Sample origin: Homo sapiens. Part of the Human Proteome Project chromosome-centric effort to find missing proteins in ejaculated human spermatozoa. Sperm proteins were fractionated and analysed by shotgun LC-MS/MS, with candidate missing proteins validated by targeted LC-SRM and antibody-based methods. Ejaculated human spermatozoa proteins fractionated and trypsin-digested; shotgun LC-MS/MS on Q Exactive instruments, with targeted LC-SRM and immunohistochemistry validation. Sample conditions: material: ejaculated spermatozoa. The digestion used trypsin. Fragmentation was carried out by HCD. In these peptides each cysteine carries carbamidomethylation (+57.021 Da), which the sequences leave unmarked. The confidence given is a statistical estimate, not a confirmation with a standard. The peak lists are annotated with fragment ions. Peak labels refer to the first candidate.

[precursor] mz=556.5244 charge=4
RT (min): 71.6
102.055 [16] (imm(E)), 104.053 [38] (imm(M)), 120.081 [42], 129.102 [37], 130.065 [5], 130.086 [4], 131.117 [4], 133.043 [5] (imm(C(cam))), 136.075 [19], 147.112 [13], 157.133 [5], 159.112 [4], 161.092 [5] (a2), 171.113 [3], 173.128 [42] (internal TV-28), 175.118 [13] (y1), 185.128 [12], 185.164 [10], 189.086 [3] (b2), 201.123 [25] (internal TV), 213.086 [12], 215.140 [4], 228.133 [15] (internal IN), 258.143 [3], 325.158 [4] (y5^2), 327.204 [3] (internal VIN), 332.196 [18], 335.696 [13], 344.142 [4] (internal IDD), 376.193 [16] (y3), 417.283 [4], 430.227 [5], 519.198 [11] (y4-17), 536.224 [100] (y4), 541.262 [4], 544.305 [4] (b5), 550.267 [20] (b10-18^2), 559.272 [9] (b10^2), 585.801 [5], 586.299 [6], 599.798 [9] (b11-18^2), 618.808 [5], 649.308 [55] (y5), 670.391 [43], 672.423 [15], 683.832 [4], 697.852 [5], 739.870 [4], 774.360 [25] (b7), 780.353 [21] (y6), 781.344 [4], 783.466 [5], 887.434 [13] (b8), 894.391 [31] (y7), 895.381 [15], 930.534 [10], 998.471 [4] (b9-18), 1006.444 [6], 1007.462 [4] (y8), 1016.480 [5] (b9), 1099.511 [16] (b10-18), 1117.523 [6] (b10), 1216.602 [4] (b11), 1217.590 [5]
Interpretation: TSNKIDDIETVINMLCNSR (99%)
Modifications: only the fixed ones
Monoisotopic mass: 2222.0671 Da
Precursor error: +0.6 ppm
Cleavages seen: 13 of 18
Protein match: Sperm equatorial segment protein 1 (SPESP1, Q6UW49)
Location: 289-307
Species: Homo sapiens
Order not fixed by the main ion series: T1-S2, N3-I5, N17-S18